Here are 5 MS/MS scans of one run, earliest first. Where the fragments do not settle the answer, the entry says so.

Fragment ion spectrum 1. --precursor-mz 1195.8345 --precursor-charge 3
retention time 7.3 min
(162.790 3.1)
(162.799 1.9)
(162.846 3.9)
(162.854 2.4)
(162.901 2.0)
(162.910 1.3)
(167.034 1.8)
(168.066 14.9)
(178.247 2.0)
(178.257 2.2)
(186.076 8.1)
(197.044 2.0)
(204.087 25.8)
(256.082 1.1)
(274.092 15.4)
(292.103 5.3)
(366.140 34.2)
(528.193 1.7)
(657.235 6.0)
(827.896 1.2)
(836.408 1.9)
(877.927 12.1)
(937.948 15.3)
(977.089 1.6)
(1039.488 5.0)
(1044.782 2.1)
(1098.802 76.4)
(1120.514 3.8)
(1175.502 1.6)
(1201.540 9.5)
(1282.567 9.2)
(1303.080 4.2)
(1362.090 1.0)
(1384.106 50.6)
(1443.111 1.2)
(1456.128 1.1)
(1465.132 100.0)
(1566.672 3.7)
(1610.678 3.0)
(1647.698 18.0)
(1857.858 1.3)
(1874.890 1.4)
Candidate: no peptide assigned

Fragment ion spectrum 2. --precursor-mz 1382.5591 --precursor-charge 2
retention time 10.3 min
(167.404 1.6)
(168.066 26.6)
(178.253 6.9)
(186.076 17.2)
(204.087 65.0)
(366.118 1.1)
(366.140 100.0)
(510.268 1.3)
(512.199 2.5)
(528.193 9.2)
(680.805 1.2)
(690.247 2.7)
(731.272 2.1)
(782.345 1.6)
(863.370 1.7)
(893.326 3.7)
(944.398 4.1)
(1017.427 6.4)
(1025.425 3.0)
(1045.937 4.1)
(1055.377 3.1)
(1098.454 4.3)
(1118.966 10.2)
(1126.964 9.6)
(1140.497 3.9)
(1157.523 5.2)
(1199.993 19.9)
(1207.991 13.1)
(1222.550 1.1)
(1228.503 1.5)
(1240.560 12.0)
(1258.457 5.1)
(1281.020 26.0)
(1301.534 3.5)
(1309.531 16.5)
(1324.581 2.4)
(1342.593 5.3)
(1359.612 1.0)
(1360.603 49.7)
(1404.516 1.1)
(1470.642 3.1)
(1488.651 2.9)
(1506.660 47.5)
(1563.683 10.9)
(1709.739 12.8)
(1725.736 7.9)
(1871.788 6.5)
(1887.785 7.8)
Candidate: unassigned

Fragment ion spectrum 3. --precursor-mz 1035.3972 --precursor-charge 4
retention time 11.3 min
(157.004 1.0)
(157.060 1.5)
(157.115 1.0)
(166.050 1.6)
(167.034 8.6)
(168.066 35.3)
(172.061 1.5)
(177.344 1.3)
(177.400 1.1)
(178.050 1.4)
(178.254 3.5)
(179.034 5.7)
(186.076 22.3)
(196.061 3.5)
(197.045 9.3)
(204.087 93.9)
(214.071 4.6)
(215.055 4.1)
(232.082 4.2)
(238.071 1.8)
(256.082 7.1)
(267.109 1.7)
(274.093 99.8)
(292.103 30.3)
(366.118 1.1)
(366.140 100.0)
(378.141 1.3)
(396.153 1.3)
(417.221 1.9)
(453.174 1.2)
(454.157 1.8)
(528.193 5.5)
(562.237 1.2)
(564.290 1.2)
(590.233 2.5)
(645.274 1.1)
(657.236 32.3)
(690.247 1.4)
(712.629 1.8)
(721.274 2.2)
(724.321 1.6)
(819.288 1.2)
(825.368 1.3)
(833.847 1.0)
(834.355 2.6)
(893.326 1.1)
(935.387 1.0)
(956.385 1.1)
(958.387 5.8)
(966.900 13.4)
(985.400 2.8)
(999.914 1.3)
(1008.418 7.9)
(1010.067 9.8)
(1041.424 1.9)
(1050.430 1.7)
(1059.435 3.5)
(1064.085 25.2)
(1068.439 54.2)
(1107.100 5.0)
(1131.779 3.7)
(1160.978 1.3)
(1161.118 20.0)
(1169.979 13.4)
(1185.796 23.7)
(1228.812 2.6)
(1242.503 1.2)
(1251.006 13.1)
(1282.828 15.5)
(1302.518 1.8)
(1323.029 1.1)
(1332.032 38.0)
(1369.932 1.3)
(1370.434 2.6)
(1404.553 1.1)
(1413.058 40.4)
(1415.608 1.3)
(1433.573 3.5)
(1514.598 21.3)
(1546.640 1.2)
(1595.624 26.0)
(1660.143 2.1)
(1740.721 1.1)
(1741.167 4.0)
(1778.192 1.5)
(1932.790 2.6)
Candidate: HEEGHMLN[Glycan:HexNAc4Hex5NeuAc2]C[Carbamidomethyl]TC[Carbamidomethyl]FGQGR as its M+1 isotope (high, 90%)
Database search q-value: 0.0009
Assigned peaks: 366.140 -> HexHexNAc | 274.093 -> NeuAc-H2O | 204.087 -> HexNAc | 1068.439 -> Y1(2+) | 1413.058 -> Y5(2+) | 1332.032 -> Y4(2+) | 168.066 -> HexNAc-2H2O | 657.236 -> HexHexNAcNeuAc | 292.103 -> NeuAc | 186.076 -> HexNAc-H2O | 1169.979 -> Y2(2+) | 966.900 -> Y0(2+) | 1251.006 -> Y3(2+) | 528.193 -> Hex2HexNAc | 985.400 -> y8 | 1932.790 -> Y0 | 834.355 -> b7 | 590.233 -> b5 | 721.274 -> b6 | 417.221 -> y4 | 712.629 -> Y1(3+) | 267.109 -> b2 | 724.321 -> y6 | 378.141 -> b3-H2O | 825.368 -> y7 | 396.153 -> b3 | 562.237 -> a5 | 453.174 -> b4 | 564.290 -> y5 | 833.847 -> y14(2+)

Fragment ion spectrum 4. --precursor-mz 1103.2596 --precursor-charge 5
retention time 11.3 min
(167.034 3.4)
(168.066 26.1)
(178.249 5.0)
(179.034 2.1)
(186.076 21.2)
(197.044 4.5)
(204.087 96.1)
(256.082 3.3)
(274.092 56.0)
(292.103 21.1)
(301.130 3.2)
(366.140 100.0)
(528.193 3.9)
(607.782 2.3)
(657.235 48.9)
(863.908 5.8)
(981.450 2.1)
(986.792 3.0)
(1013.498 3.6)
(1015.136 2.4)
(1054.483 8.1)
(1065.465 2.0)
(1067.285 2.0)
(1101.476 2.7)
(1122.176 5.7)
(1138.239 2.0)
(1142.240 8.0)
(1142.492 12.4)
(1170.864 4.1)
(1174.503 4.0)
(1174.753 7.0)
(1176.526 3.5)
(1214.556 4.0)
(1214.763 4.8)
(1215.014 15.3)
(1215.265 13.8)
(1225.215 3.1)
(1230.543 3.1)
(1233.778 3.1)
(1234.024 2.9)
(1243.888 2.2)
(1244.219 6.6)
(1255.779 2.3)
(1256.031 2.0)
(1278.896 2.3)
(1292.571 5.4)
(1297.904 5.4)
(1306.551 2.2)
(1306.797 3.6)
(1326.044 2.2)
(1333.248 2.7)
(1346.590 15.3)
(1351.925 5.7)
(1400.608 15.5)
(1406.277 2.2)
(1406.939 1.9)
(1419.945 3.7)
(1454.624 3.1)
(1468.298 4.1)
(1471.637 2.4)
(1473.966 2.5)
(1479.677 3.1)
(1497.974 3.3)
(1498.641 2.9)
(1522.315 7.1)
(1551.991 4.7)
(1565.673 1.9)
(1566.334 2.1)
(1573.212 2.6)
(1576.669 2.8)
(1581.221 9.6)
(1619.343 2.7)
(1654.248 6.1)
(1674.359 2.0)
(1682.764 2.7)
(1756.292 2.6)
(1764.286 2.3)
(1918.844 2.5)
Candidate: not identified

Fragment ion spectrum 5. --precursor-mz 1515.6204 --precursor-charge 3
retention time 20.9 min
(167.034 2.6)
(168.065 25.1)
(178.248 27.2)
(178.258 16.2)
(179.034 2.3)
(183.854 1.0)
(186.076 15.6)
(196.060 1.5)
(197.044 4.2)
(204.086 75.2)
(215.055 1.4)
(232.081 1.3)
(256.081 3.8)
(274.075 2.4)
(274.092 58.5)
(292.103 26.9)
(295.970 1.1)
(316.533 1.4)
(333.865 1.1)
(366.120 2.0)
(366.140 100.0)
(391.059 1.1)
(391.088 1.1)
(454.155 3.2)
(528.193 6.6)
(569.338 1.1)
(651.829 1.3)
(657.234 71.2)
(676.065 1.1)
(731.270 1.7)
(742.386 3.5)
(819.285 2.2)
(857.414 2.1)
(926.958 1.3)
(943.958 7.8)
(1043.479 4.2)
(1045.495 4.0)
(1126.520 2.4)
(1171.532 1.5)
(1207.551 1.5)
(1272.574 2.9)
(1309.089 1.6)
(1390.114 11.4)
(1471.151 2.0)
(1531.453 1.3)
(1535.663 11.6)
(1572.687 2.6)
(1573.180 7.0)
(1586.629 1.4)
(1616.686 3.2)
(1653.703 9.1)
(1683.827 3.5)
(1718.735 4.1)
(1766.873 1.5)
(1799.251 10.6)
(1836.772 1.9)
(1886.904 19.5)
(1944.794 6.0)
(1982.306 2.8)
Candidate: LAN[Glycan:HexNAc5Hex6NeuAc3]LTQGEDQYYLR (high, 90%)
Precursor mass error: +2.8 ppm; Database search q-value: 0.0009
Assigned peaks: 366.140 -> HexHexNAc | 204.086 -> HexNAc | 657.234 -> HexHexNAcNeuAc | 274.092 -> NeuAc-H2O | 292.103 -> NeuAc | 168.065 -> HexNAc-2H2O | 1886.904 -> Y1 | 186.076 -> HexNAc-H2O | 943.958 -> Y1(2+) | 528.193 -> Hex2HexNAc | 1043.479 -> y8 | 1045.495 -> Y2(2+) | 1683.827 -> Y0 | 742.386 -> y5 | 1272.574 -> y10 | 1126.520 -> Y3(2+) | 857.414 -> y6 | 1207.551 -> Y4(2+) | 1171.532 -> y9

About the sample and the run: Origin (species): Homo sapiens. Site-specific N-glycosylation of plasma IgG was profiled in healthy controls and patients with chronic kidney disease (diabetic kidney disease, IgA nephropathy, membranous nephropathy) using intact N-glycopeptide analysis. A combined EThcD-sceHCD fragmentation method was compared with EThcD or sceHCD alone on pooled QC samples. Recorded for this sample: run type: pooled QC. Digestion protease: trypsin. The peptide ions were fragmented by HCD; the mass spectrometer was Orbitrap Fusion Lumos.